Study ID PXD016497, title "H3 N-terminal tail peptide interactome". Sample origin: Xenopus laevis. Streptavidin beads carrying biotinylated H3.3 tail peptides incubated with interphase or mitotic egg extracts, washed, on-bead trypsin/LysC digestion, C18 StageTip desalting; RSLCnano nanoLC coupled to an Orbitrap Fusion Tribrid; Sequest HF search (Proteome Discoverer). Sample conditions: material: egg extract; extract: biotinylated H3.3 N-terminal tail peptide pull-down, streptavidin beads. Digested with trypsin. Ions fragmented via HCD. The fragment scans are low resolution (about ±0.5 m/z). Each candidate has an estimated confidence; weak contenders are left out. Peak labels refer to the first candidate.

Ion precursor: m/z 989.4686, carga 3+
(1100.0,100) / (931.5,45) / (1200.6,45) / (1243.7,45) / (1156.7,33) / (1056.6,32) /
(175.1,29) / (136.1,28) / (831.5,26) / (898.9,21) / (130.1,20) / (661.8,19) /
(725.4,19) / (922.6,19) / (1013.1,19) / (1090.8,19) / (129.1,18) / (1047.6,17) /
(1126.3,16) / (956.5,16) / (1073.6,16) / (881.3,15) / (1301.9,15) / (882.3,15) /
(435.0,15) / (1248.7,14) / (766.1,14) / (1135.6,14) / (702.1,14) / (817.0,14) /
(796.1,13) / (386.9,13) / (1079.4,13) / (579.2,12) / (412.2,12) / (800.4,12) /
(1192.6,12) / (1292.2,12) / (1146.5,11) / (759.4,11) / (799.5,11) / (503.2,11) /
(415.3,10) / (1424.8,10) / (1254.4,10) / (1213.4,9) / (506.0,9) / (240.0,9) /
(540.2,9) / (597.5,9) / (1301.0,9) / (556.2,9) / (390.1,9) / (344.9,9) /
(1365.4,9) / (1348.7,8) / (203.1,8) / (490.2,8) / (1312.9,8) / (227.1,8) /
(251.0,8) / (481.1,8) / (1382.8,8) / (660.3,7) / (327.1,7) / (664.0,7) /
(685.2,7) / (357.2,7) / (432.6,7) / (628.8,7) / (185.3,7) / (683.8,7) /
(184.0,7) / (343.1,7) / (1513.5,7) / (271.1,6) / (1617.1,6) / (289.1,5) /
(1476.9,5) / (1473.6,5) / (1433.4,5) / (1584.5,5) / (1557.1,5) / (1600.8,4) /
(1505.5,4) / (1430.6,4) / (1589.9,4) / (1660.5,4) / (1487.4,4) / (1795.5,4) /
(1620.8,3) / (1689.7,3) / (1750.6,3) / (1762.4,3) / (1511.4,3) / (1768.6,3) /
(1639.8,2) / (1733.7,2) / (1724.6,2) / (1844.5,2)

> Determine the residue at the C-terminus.
Arginine, written R.

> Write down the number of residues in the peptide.
The peptide is 25 residues long.

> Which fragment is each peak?
175.1: y1 +R
1079.4: y8
661.8: y10++ +KD
831.5: y13++ +PLE
881.3: y14++ +V
931.5: y15++ +T
1013.1: y16++ +Y
1056.6: y17++ +S
1100.0: y18++ +S
1156.7: y19++ +L
1200.6: y20++ +S
1243.7: y21++ +S
1301.0: y22++ +D
1382.8: y23++ +Y
1433.4: y24++ +T
203.1: b2 +TT
481.1: b4 +YD
702.1: b13++
1254.4: b22++
1047.6: y17-H2O++
1292.2: y22-H2O++
540.2: a5 or y8++
922.6: y15-H2O++ or y23+++
136.1: immonium Y

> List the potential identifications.
  TTYDSSLSSYTVPLEKDNTEEFRQR 0.99

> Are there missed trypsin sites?
No cut occurred after K16 and R23, so the count is 2.

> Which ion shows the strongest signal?
The peak at m/z 1100.0 is the ion y18++, which here means the last 18 residues (SSYTVPLEKDNTEEFRQR), charge 2+.

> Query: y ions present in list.
y1, y8, y10, y13, y14, y15, y16, y17, y18, y19, y20, y21, y22, y23 and y24.